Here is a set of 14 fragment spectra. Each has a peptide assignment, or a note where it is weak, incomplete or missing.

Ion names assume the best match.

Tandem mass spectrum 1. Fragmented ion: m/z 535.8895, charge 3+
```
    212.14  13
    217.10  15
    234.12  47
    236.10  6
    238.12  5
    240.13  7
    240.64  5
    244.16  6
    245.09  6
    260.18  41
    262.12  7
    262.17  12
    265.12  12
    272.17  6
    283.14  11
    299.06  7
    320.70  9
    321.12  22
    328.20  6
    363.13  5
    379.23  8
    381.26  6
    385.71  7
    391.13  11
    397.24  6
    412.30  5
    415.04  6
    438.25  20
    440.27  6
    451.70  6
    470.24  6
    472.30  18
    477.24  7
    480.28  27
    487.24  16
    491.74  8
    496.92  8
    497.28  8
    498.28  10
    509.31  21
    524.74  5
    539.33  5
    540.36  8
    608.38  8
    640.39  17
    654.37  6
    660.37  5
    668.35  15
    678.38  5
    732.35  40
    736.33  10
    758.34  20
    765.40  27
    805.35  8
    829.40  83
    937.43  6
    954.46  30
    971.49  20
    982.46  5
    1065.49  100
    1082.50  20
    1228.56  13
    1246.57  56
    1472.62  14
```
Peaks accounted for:
m/z 234.12: a2+
m/z 245.09: b2-NH3+
m/z 262.12: b2+
m/z 262.17: y2-H2O+
m/z 328.20: y5++
m/z 385.71: y6++
m/z 412.30: y3+
m/z 540.36: y4+
m/z 954.46: y8-H3PO4+
m/z 1246.57: y10-H3PO4+
Assignment: NFYES(ph)DDDQK(+4)EK(+4)
Conf.: 75%
Alternatives: something unlisted (25%)

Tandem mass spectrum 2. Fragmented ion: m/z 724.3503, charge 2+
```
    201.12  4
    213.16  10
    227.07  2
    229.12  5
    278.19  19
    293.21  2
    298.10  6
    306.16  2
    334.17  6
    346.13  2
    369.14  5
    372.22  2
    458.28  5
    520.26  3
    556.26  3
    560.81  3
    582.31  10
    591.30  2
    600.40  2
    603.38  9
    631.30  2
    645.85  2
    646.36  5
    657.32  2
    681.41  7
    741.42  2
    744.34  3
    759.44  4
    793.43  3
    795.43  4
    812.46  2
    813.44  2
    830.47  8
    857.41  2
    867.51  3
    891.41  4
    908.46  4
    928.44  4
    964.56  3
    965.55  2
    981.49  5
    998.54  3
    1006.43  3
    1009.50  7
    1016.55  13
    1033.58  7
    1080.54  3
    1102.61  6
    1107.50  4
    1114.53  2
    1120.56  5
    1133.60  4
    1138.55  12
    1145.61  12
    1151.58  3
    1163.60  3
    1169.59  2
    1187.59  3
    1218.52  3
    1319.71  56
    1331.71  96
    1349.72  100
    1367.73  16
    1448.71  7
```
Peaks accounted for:
m/z 334.17: b3+
m/z 520.26: b4+
m/z 582.31: y9-H3PO4++
m/z 591.30: b5+
m/z 603.38: y4+
m/z 631.30: y9++
m/z 759.44: y6-H3PO4+
m/z 830.47: y7-H3PO4+
m/z 857.41: y6+
m/z 928.44: y7+
m/z 1016.55: y8-H3PO4+
m/z 1114.53: y8+
m/z 1163.60: y9-H3PO4+
m/z 1169.59: b10-H3PO4+
Assignment: SVFWASS(ph)PYR(+6)R(+6)
Conf.: 70%
Alternatives: SVFWAS(ph)SPYR(+6)R(+6) (20%)
Protein match: Protein transport protein Sec16A (SEC16A, O15027)

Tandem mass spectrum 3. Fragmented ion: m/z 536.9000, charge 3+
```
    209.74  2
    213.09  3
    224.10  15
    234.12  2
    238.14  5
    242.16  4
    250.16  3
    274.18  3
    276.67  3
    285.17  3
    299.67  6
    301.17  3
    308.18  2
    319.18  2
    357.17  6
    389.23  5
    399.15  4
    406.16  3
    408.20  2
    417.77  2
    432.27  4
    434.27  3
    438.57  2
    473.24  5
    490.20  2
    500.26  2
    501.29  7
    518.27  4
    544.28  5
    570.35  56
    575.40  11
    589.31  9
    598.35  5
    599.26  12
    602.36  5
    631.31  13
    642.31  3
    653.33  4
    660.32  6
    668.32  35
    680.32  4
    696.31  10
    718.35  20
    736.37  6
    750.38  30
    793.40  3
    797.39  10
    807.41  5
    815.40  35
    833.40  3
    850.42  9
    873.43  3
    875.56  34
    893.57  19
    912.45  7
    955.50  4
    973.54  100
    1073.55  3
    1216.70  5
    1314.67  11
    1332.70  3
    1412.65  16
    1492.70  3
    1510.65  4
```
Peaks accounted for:
m/z 250.16: b2+
m/z 319.18: b3-H3PO4+
m/z 399.15: b3-H2O+
m/z 408.20: y7++
m/z 432.27: b4-H3PO4+
m/z 544.28: y4+
m/z 599.26: b5-H3PO4+
m/z 631.31: y5+
m/z 696.31: b6-H3PO4+
m/z 718.35: y6+
m/z 797.39: y7-H2O+
m/z 815.40: y7+
m/z 912.45: y8+
Assignment: R(+6)SS(ph)LS(ph)PPSSAYER(+6)
Conf.: 90%
Alternatives: R(+6)S(ph)SLS(ph)PPSSAYER(+6) (10%)
Share of listed intensity explained: 21%
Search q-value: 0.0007
Protein match: Histone-lysine N-methyltransferase SETD2 (SETD2, Q9BYW2)

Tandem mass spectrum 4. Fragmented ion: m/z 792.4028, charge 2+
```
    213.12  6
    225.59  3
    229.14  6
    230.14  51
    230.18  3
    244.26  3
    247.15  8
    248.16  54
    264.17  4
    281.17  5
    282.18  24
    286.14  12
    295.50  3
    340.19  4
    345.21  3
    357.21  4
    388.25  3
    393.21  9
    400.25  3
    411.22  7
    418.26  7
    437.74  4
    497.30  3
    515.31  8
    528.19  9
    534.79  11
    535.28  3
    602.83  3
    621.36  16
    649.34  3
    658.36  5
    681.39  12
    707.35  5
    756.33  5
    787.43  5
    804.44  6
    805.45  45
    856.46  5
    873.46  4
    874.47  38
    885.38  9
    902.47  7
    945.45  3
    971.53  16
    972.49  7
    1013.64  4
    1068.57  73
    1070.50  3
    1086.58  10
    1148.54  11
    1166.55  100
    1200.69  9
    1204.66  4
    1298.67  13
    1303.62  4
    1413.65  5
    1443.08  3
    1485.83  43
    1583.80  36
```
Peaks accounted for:
m/z 230.18: internal K(+4)P
m/z 248.16: internal DK(+4)
m/z 282.18: y2+
m/z 286.14: b3+
m/z 340.19: internal PIE
m/z 345.21: internal DK(+4)P
m/z 393.21: y3-H2O+
m/z 400.25: b4-H2O+
m/z 411.22: y3+
m/z 418.26: b4+
m/z 437.74: y8-H3PO4++
m/z 497.30: b5-H2O+
m/z 515.31: b5+
m/z 534.79: y10-H3PO4++
m/z 602.83: b12-H3PO4++
m/z 621.36: y5+
m/z 658.36: y12-H3PO4++
m/z 681.39: b7-H3PO4+
m/z 707.35: y12++
m/z 787.43: y7-H2O+
m/z 805.45: y7+
m/z 874.47: y8-H3PO4+
m/z 945.45: b9-H2O+
m/z 971.53: y9-H3PO4+
m/z 1068.57: y10-H3PO4+
m/z 1148.54: y10-H2O+
m/z 1166.55: y10+
m/z 1200.69: y11-H3PO4+
m/z 1204.66: b12-H3PO4+
m/z 1298.67: y11+
m/z 1583.80: prec+
Assignment: AVDK(+4)PPS(ph)PSPIEMK(+4)
Conf.: 99%
Alternatives: nothing close
Share of listed intensity explained: 71%
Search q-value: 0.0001
Protein match: BCL11 transcription factor A (BCL11A, Q9H165)

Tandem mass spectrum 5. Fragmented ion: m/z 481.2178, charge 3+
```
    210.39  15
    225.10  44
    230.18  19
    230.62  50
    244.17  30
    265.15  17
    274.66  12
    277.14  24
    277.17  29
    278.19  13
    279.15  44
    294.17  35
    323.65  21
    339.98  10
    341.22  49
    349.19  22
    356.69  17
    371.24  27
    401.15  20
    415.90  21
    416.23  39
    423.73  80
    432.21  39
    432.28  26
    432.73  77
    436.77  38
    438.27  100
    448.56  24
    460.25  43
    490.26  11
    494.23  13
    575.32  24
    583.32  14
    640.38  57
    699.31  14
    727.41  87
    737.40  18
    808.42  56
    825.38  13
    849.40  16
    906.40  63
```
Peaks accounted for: none made
Assignment: unidentified

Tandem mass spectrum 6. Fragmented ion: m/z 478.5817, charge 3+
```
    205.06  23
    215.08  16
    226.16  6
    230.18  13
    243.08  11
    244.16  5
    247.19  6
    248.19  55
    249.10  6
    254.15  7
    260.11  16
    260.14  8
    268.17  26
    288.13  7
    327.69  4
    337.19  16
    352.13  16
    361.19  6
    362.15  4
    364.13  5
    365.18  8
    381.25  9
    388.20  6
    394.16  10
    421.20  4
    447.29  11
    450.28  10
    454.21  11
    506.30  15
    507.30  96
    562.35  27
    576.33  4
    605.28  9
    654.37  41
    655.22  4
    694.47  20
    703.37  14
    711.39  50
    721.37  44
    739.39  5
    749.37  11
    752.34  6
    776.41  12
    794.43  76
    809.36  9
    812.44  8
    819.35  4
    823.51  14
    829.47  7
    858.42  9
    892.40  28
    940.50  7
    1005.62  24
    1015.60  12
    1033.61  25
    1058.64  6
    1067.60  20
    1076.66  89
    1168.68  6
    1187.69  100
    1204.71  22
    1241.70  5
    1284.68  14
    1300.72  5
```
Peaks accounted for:
m/z 230.18: y2-H2O+
m/z 243.08: b2-NH3+
m/z 244.16: y5-H2O++
m/z 248.19: y2+
m/z 260.11: b2+
m/z 562.35: y6+
m/z 694.47: y7+
m/z 823.51: y8+
m/z 1005.62: y10-H3PO4+
m/z 1076.66: y11-H3PO4+
m/z 1204.71: y12-H3PO4+
m/z 1284.68: y12-H2O+
Assignment: MQAS(ph)IEK(+4)GGSLPK(+4)
Conf.: 99%
Alternatives: nothing close
Share of listed intensity explained: 26%
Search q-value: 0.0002
Protein match: Nucleophosmin (NPM1, P06748)

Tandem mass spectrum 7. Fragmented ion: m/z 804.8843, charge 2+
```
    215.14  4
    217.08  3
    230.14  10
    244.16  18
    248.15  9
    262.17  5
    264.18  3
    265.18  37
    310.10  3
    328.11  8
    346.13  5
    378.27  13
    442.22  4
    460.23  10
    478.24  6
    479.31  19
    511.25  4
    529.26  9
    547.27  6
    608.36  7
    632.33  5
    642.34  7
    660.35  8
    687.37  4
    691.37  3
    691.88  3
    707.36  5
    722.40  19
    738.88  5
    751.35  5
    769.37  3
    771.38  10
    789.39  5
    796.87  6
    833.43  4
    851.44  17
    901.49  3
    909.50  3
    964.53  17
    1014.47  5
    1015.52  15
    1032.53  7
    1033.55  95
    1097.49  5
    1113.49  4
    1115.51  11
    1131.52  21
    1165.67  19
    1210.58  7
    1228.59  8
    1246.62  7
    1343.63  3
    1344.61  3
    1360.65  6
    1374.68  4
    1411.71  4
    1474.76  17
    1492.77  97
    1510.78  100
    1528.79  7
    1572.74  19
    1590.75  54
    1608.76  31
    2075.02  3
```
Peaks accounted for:
m/z 215.14: internal TL
m/z 217.08: b2+
m/z 244.16: internal EK(+4)-H2O
m/z 248.15: y2-NH3+
m/z 262.17: internal EK(+4)
m/z 265.18: y2+
m/z 328.11: b3-H2O+
m/z 346.13: b3+
m/z 378.27: y3+
m/z 460.23: b4-H2O+
m/z 478.24: b4+
m/z 479.31: y4+
m/z 547.27: b5-H3PO4+
m/z 608.36: y5+
m/z 632.33: y10++
m/z 660.35: b6-H3PO4+
m/z 691.37: y12-H3PO4++
m/z 722.40: y6+
m/z 789.39: b7-H3PO4+
m/z 833.43: y7-H2O+
m/z 851.44: y7+
m/z 964.53: y8+
m/z 1033.55: y9-H3PO4+
m/z 1131.52: y9+
m/z 1165.67: y10-H3PO4+
m/z 1246.62: b11-H3PO4+
m/z 1360.65: b12-H3PO4+
m/z 1374.68: y11-H2O+
m/z 1608.76: prec+
Assignment: ESEK(+4)S(ph)LENETLNK(+4)
Conf.: 99%
Alternatives: nothing close
Share of listed intensity explained: 47%
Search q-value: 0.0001
Protein match: Eukaryotic translation initiation factor 4B (EIF4B, P23588)

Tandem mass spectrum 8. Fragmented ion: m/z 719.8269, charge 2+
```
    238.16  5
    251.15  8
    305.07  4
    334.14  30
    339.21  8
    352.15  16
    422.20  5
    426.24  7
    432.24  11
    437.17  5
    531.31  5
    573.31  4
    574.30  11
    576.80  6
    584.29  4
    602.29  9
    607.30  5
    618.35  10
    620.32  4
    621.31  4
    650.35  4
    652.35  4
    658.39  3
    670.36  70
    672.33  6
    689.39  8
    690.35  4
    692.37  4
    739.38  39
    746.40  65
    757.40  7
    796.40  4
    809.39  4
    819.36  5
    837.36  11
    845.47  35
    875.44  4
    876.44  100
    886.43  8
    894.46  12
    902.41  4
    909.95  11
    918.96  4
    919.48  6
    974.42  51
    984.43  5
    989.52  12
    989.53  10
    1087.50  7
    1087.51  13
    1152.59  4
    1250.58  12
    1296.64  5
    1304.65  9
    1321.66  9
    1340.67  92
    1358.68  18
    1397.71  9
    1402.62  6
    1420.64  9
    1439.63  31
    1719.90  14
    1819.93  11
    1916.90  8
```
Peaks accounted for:
m/z 238.16: y2+
m/z 251.15: internal LH
m/z 305.07: internal HS(ph)
m/z 334.14: b3-H2O+
m/z 339.21: y3+
m/z 352.15: b3+
m/z 426.24: y4+
m/z 573.31: y5+
m/z 574.30: a5+
m/z 576.80: y10-H3PO4++
m/z 584.29: b5-H2O+
m/z 602.29: b5+
m/z 620.32: y11-H3PO4++
m/z 652.35: y6-H2O+
m/z 670.36: y6+
m/z 739.38: y7-H3PO4+
m/z 819.36: y7-H2O+
m/z 837.36: y7+
m/z 876.44: y8-H3PO4+
m/z 974.42: y8+
m/z 989.52: y9-H3PO4+
m/z 1087.51: y9+
m/z 1152.59: y10-H3PO4+
m/z 1250.58: y10+
Assignment: TSYLHS(ph)PFSTGR(+6)
Conf.: 99%
Alternatives: nothing close
Share of listed intensity explained: 48%
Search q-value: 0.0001
Protein match: Lysine-specific demethylase 5B (KDM5B, Q9UGL1)

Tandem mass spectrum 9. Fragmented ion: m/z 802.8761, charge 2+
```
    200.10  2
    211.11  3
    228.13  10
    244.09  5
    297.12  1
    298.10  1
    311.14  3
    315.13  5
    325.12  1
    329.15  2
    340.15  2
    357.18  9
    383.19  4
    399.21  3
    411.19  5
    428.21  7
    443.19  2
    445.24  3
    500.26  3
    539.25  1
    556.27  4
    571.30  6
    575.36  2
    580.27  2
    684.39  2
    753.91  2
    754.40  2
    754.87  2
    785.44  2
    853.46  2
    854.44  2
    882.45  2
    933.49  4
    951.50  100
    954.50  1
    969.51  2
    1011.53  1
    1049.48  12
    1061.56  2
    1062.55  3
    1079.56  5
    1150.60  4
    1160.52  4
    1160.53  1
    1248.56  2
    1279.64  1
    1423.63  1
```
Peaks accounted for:
m/z 200.10: internal AQ
m/z 211.11: b2-NH3+
m/z 228.13: b2+
m/z 244.09: internal NE
m/z 297.12: internal NEA-H2O
m/z 311.14: internal EAQ-H2O
m/z 315.13: internal NEA
m/z 329.15: internal EAQ
m/z 340.15: b3-NH3+
m/z 357.18: b3+
m/z 399.21: y3+
m/z 411.19: b4-NH3+
m/z 428.21: b4+
m/z 443.19: internal NEAQ
m/z 500.26: y4+
m/z 539.25: b5-NH3+
m/z 556.27: b5+
m/z 571.30: y5+
m/z 580.27: y10-H2O++
m/z 684.39: y6+
m/z 785.44: y7+
m/z 854.44: y8-H3PO4+
m/z 951.50: y9-H3PO4+
m/z 1049.48: y9+
m/z 1079.56: y10-H3PO4+
m/z 1150.60: y11-H3PO4+
m/z 1160.52: y10-NH3+
m/z 1248.56: y11+
m/z 1279.64: y12-H3PO4+
Assignment: LNEAQPS(ph)TIATSMR(+6)
Conf.: 90%
Alternatives: LNEAQPST(ph)IATSMR(+6) (5%)
Share of listed intensity explained: 85%
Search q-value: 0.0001
Protein match: Eukaryotic translation initiation factor 6 (EIF6, P56537)

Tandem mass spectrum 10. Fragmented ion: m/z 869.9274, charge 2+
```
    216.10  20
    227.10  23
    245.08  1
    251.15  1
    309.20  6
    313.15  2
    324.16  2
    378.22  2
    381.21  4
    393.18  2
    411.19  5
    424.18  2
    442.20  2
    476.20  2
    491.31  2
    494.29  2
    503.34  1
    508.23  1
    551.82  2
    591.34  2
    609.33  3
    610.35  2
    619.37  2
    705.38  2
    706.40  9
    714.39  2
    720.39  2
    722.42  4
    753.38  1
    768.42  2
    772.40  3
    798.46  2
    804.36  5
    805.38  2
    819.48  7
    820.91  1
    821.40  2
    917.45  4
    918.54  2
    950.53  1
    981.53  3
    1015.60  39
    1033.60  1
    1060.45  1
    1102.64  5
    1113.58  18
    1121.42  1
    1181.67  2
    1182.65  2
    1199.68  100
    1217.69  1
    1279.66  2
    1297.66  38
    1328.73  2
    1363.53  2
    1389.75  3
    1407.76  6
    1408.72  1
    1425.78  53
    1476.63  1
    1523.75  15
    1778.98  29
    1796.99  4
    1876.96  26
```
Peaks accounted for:
m/z 216.10: b2+
m/z 227.10: internal PE
m/z 309.20: y2+
m/z 313.15: b3+
m/z 324.16: internal PEP
m/z 378.22: y3-H3PO4+
m/z 381.21: internal PSPV
m/z 411.19: internal PEPS
m/z 424.18: b4-H2O+
m/z 442.20: b4+
m/z 476.20: y3+
m/z 491.31: y4-H3PO4+
m/z 551.82: y10-H3PO4++
m/z 619.37: y5-H3PO4+
m/z 706.40: y6-H3PO4+
m/z 753.38: y13-H2O++
m/z 804.36: y6+
m/z 805.38: b8-NH3+
m/z 819.48: y7-H3PO4+
m/z 917.45: y7+
m/z 918.54: y8-H3PO4+
m/z 1015.60: y9-H3PO4+
m/z 1102.64: y10-H3PO4+
m/z 1113.58: y9+
m/z 1199.68: y11-H3PO4+
m/z 1279.66: y11-H2O+
m/z 1297.66: y11+
m/z 1328.73: y12-H3PO4+
m/z 1425.78: y13-H3PO4+
m/z 1523.75: y13+
Assignment: SQPEPSPVLSQLS(ph)QR(+6)
Conf.: 99%
Alternatives: nothing close
Share of listed intensity explained: 76%
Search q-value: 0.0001
Protein match: Ubiquitin-associated protein 2 (UBAP2, Q5T6F2)

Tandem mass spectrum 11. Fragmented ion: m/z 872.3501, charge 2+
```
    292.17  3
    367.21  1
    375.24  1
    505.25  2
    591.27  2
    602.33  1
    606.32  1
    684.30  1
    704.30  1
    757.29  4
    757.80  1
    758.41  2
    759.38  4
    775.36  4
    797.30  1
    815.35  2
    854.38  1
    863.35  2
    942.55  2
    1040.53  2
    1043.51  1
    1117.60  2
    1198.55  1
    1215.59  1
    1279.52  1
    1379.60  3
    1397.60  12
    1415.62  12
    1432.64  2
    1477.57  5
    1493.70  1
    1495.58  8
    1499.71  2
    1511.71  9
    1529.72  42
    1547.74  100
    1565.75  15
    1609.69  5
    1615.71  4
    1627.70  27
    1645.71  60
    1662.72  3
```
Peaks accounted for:
m/z 292.17: b2+
m/z 367.21: y3+
m/z 505.25: b5-H3PO4+
m/z 758.41: y7+
m/z 797.30: b14++
m/z 863.35: prec-H2O++
m/z 1043.51: y10-H3PO4+
m/z 1279.52: b12-H3PO4+
m/z 1495.58: b14-H3PO4+
Assignment: R(+6)EGSS(ph)S(ph)SEGR(+6)GDTDK(+4)
Conf.: 25%
Alternatives: R(+6)EGSS(ph)SS(ph)EGR(+6)GDTDK(+4) (25%); R(+6)EGS(ph)SSS(ph)EGR(+6)GDTDK(+4) (20%); R(+6)EGS(ph)SS(ph)SEGR(+6)GDTDK(+4) (20%); something unlisted (10%)
Protein match: Splicing factor, arginine/serine-rich 19 (SCAF1, Q9H7N4)

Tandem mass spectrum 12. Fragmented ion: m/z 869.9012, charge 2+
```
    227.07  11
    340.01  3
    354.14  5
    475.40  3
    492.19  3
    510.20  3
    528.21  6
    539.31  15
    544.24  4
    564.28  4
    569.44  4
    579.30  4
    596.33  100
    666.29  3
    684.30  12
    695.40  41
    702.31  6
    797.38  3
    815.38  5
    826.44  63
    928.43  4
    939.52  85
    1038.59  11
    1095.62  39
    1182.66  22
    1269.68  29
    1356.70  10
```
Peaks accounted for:
m/z 539.31: y4+
m/z 579.30: y5-NH3+
m/z 596.33: y5+
m/z 695.40: y6+
m/z 702.31: b9-H3PO4+
m/z 815.38: b10-H3PO4+
m/z 826.44: y7+
m/z 939.52: y8+
m/z 1038.59: y9+
m/z 1095.62: y10+
m/z 1182.66: y11+
m/z 1269.68: y12+
m/z 1356.70: y13+
Assignment: GT(ph)GSSSSGVLMVGPNFR(+6)
Conf.: 50%
Alternatives: GTGS(ph)SSSGVLMVGPNFR(+6) (40%); GTGSS(ph)SSGVLMVGPNFR(+6) (5%)
Protein match: Casein kinase I isoform gamma-3 (CSNK1G3, Q9Y6M4)

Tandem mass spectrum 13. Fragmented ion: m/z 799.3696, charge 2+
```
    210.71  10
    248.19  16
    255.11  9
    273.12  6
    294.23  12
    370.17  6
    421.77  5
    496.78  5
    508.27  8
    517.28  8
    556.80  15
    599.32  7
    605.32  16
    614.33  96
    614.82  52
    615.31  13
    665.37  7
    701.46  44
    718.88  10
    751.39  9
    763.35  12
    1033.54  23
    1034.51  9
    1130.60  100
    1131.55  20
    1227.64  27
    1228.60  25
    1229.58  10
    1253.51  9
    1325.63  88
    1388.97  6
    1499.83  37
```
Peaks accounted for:
m/z 255.11: b3-H2O+
m/z 273.12: b3+
m/z 294.23: y2+
m/z 370.17: b4+
m/z 517.28: y10-H3PO4++
m/z 614.33: y12-H3PO4++
m/z 665.37: y6-H3PO4+
m/z 763.35: y6+
m/z 1033.54: y10-H3PO4+
m/z 1130.60: y11-H3PO4+
m/z 1227.64: y12-H3PO4+
m/z 1325.63: y12+
Assignment: GSQPPPAAESQSS(ph)LR(+6)
Conf.: 50%
Alternatives: GSQPPPAAES(ph)QSSLR(+6) (25%); GSQPPPAAESQS(ph)SLR(+6) (15%)
Protein match: Band 4.1-like protein 2 (EPB41L2, O43491)

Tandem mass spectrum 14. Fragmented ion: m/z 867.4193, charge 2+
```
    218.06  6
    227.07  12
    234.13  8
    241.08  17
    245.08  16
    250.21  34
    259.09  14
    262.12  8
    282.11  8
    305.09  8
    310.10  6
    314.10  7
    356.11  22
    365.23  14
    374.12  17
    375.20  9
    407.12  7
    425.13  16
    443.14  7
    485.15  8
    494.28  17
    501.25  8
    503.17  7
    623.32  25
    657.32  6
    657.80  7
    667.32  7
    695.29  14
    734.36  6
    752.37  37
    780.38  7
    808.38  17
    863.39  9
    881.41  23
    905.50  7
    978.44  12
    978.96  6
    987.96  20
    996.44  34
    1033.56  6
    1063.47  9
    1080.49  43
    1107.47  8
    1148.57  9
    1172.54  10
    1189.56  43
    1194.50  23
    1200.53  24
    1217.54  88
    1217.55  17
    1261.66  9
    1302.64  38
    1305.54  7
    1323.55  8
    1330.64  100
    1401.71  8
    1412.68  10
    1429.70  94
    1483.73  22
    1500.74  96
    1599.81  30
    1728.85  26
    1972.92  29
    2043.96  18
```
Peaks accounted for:
m/z 234.13: a2+
m/z 262.12: b2+
m/z 375.20: b3+
m/z 905.50: y9-H3PO4+
m/z 1033.56: y10-H3PO4+
m/z 1148.57: y11-H3PO4+
m/z 1194.50: b10-H2O+
m/z 1261.66: y12-H3PO4+
Assignment: NFILDQTNVS(ph)AAAQR(+6)
Conf.: 45%
Alternatives: NFILDQT(ph)NVSAAAQR(+6) (20%); something unlisted (35%)

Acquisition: Organism of origin: Homo sapiens. Peptides were generated by digestion with trypsin. Instrument: Q Exactive HF-X. Fragment peaks have been charge-reduced to 1+ wherever their charge could be determined.